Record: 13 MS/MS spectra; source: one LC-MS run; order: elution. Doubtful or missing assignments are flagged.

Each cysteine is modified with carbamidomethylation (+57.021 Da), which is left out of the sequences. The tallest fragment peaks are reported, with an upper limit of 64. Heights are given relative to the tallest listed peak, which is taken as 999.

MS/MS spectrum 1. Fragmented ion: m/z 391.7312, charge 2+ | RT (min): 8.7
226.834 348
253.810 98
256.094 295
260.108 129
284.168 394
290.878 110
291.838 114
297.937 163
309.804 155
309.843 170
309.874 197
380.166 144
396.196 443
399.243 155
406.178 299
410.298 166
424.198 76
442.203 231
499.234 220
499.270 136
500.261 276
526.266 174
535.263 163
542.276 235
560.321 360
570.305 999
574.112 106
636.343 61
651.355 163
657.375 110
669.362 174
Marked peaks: [(284.168, "y2"), (499.270, "y5"), (570.305, "y6"), (669.362, "y7"), (636.343, "b7"), (651.355, "y7-18")]
Rank 1: LVAGGTHK
How sure: 0.70
Other contenders: LVAHQSK (0.15)
Different peptides fit this precursor.
Precursor neutral mass: 781.448 Da

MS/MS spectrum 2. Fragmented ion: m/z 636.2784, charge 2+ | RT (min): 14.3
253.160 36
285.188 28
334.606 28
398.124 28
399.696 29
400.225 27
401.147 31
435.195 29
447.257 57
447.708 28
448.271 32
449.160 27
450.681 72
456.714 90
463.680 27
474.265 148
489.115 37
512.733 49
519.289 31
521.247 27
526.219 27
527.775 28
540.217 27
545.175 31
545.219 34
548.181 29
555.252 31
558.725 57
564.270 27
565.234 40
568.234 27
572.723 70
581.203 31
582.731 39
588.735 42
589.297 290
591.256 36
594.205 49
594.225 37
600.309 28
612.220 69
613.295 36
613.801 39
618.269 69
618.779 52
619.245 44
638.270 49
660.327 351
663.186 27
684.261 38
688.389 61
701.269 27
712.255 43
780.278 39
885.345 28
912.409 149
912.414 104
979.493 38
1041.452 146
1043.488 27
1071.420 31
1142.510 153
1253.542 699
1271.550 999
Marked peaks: -
Rank 1: none found
Precursor neutral mass: 1270.542 Da

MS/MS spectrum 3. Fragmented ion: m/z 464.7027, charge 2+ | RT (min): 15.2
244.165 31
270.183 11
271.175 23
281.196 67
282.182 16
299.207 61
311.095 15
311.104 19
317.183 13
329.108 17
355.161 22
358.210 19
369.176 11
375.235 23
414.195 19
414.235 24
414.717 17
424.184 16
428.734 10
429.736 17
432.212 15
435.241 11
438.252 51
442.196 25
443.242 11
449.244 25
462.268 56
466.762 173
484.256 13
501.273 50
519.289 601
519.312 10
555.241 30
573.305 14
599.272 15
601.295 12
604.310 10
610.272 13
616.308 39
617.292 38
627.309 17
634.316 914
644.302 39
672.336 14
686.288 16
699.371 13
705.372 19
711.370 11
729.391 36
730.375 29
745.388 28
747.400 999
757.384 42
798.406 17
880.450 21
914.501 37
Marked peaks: -
Rank 1: unidentified
Precursor neutral mass: 927.391 Da

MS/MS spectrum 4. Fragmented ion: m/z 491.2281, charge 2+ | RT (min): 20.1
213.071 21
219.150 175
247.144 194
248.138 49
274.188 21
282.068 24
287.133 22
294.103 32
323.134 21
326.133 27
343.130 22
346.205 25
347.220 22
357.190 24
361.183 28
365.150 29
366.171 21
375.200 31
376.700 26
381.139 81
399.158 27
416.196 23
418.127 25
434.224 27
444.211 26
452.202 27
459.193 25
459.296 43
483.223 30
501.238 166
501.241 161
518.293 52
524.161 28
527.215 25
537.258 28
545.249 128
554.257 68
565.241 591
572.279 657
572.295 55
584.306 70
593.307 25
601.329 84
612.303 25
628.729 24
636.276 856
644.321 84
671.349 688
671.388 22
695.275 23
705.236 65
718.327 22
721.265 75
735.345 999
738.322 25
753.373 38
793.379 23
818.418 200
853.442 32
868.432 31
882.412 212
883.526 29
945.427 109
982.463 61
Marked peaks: -
Rank 1: no reliable match
Precursor neutral mass: 980.442 Da
Part of the spectrum fits: VFVAGM[Oxidation]GER (2+), giving b2 247.144, y3 361.183, y5 565.241, y6 636.276, y7 735.345, y8 882.412

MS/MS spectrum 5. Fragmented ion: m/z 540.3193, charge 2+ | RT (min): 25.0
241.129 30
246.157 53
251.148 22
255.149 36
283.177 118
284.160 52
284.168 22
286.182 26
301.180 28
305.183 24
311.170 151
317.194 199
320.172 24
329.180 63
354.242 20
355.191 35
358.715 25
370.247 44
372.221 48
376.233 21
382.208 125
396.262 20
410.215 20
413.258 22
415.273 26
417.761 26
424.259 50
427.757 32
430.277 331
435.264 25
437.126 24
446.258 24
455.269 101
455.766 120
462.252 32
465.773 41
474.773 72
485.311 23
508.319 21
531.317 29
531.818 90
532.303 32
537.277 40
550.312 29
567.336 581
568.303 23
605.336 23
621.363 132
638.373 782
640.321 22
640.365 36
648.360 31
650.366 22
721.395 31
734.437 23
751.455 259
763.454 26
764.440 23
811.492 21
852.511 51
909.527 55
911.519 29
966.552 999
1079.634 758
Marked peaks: -
Rank 1: no reliable match
Precursor neutral mass: 1078.624 Da

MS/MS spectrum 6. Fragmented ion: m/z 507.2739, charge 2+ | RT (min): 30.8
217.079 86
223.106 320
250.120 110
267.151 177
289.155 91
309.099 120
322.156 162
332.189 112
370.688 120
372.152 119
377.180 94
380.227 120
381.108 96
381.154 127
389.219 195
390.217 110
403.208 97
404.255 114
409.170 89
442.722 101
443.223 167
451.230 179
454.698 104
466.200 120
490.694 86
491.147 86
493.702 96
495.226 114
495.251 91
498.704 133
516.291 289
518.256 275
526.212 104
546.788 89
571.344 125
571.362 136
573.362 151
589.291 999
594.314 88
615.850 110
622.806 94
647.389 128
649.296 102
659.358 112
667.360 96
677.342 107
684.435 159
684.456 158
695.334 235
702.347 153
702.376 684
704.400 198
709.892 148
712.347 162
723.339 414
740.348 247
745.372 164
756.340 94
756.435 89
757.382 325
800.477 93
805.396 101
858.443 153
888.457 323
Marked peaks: -
Rank 1: unassigned
Precursor neutral mass: 1012.533 Da

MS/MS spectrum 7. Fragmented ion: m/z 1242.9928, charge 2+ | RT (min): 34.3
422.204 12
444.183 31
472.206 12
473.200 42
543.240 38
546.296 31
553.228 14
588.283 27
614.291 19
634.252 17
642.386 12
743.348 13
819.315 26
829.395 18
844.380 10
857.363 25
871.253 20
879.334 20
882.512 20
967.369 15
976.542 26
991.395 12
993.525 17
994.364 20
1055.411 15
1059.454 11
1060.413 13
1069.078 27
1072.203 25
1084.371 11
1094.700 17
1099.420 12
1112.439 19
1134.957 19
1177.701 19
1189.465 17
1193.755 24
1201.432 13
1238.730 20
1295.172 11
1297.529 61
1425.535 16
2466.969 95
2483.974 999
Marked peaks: -
Rank 1: none found
Precursor neutral mass: 2483.971 Da

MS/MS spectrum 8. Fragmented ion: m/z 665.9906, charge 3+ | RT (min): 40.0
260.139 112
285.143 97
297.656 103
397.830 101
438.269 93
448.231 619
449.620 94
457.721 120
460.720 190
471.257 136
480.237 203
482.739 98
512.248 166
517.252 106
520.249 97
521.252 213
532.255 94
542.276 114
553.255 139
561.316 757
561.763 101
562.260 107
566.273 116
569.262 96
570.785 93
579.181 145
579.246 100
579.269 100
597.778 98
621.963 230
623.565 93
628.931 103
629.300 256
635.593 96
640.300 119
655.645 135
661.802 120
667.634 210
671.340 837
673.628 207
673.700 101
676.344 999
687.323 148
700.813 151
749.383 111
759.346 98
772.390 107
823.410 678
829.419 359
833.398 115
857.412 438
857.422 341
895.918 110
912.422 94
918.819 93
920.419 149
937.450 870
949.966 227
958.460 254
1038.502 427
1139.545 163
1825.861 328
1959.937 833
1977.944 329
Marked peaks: -
Rank 1: unidentified
Precursor neutral mass: 1994.950 Da

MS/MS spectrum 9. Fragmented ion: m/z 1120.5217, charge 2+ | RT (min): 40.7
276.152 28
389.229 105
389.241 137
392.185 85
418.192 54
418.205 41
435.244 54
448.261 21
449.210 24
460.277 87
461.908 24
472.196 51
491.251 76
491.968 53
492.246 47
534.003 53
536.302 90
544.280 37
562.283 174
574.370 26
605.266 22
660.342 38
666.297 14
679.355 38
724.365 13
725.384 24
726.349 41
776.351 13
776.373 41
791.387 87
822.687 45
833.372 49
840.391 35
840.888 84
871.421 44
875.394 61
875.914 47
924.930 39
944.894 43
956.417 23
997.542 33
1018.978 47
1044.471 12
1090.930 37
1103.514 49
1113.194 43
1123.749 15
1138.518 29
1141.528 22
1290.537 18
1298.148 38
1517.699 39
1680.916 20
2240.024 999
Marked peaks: -
Rank 1: unidentified
Precursor neutral mass: 2239.029 Da

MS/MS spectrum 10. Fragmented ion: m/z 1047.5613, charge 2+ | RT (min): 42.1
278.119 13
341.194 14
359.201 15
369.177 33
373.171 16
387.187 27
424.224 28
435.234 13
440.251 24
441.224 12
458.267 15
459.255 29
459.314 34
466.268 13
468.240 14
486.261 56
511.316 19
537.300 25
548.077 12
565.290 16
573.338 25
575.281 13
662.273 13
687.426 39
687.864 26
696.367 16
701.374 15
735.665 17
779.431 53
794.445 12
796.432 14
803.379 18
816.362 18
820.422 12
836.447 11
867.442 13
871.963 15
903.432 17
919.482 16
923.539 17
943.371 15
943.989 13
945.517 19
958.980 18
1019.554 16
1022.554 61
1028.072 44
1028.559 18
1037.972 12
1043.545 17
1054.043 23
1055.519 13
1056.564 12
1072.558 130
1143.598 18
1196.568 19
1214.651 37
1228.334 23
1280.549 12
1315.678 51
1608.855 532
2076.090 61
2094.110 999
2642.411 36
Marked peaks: -
Rank 1: unassigned
Precursor neutral mass: 2093.108 Da

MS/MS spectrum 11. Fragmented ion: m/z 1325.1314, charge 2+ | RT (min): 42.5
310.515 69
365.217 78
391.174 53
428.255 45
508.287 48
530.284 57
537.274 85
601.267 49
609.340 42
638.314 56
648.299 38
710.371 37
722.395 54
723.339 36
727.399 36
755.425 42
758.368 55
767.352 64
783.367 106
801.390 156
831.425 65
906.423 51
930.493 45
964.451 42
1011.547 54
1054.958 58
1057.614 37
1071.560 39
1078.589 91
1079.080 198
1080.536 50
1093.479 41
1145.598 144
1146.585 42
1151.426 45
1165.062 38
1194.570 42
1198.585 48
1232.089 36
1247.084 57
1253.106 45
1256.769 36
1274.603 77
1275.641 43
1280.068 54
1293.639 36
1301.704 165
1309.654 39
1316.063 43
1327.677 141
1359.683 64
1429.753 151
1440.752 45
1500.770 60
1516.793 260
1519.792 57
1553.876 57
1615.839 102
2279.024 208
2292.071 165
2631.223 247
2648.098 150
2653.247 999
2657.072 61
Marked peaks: [(365.217, "y3"), (537.274, "y5"), (638.314, "y6"), (767.352, "y7"), (1054.958, "y20^2"), (2279.024, "y22"), (1232.089, "y24^2"), (428.255, "b5"), (1093.479, "b11"), (2292.071, "b24-64")]
Rank 1: VSAIGLGCM[Oxidation]GMGQVYGTALETGDAFK
How sure: 0.50
Other contenders: VSAIGLGCMGM[Oxidation]GQVYGTALETGDAFK (0.40)
The doubt is over which residue is modified.
From protein: Aldo/keto reductase family protein (CCNA_03097, A0A0H3CCD3); Precursor neutral mass: 2648.248 Da

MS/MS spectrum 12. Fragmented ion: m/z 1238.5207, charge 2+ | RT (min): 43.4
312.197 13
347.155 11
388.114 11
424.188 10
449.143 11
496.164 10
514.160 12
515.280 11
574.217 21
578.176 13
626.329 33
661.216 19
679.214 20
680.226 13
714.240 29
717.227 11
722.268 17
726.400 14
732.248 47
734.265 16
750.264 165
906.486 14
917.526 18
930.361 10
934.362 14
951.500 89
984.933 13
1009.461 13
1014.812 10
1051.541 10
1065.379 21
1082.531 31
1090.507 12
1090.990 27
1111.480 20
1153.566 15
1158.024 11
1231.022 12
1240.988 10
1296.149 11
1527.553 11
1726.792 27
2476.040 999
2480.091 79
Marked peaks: [(626.329, "y5"), (951.500, "y8"), (1082.531, "y9"), (1153.566, "y10"), (1726.792, "y15"), (578.176, "b5"), (679.214, "b6"), (750.264, "b7"), (934.362, "b9"), (1065.379, "b10"), (388.114, "b3-18"), (661.216, "b6-18"), (732.248, "b7-18"), (722.268, "a7"), (2476.040, "prec"), (574.217, "int(PSMEE)")]
Rank 1: EEM[Oxidation]GDTAPSMEEAMPEVFGQFK
How sure: 0.90
Bonds covered: 9 of 21; From protein: Pyruvate, phosphate dikinase (CCNA_01538, A0A0H3C7L8); Precursor neutral mass: 2475.027 Da; Order taken from the database: E1-D5, P8-S9, P15-V17, F18-K22

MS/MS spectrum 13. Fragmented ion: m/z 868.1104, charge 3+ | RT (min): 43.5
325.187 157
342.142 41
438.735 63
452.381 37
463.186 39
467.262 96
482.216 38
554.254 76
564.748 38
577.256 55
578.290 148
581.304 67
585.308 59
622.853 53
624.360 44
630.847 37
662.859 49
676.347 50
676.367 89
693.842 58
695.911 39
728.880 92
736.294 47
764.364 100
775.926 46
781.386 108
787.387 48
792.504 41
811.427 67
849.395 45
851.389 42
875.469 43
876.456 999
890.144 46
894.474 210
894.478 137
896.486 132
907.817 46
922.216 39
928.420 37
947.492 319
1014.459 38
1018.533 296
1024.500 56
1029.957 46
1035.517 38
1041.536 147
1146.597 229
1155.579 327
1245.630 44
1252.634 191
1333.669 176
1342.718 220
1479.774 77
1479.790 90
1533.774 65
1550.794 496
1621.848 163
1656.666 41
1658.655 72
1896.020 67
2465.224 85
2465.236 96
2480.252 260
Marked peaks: -
Rank 1: unidentified
Precursor neutral mass: 2601.309 Da

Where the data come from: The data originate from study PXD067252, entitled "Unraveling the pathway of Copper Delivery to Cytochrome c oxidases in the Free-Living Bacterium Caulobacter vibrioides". Species: Caulobacter vibrioides NA1000. Recorded for this sample: strain: NA1000; material: whole cells. Digestion protease: trypsin. Spectra were acquired on timsTOF Pro.